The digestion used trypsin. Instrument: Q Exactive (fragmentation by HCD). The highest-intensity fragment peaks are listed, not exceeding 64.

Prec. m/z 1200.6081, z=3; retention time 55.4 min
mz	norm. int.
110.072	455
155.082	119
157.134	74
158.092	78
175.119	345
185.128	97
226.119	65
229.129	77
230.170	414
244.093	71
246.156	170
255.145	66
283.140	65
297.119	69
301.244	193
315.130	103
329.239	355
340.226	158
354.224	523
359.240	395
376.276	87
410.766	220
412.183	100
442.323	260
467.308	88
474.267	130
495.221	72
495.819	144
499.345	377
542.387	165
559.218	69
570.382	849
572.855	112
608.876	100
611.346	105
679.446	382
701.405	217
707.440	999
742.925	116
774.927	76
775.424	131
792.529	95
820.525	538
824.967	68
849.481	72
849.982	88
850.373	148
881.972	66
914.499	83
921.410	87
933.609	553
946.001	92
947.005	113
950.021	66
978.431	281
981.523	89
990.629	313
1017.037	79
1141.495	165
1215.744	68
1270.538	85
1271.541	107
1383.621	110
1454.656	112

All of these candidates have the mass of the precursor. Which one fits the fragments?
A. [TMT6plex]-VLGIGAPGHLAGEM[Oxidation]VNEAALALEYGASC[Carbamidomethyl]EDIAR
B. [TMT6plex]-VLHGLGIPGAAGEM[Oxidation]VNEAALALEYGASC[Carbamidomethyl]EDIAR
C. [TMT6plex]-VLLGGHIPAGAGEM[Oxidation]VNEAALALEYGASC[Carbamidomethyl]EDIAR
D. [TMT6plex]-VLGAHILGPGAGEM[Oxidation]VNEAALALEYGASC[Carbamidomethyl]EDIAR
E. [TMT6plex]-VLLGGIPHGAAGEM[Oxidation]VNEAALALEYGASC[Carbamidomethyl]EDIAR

D, i.e. [TMT6plex]-VLGAHILGPGAGEM[Oxidation]VNEAALALEYGASC[Carbamidomethyl]EDIAR.

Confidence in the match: near certain, 99%
Assigned peaks: 110.072 imm H; 155.082 int GP; 157.134 int AL-CO; 158.092 y1-NH3; 175.119 y1; 185.128 int AL; 226.119 int PGA; 229.129 y2-NH3; 230.170 cleaved tag; 244.093 int NE; 246.156 y2; 283.140 int GPGA; 297.119 int NEA-H2O; 301.244 a1; 315.130 int NEA; 329.239 b1; 354.224 b5²⁺; 359.240 y3; 410.766 b6²⁺; 412.183 int PGAGE; 442.323 b2; 467.308 b7²⁺; 474.267 y4; 495.819 b8²⁺; 499.345 b3; 542.387 a4; 559.218 int PGAGEM[Oxidation]; 570.382 b4; 572.855 b10²⁺; 679.446 a5; 701.405 b13²⁺; 707.440 b5; 774.927 b14²⁺; 775.424 b14²⁺ 13C; 792.529 a6; 820.525 b6; 850.373 y7; 921.410 y8; 933.609 b7; 946.001 b17²⁺; 978.431 y9; 981.523 b18²⁺; 990.629 b8; 1017.037 b19²⁺; 1141.495 y10; 1215.744 b11; 1270.538 y11; 1271.541 y11 13C; 1383.621 y12; 1454.656 y13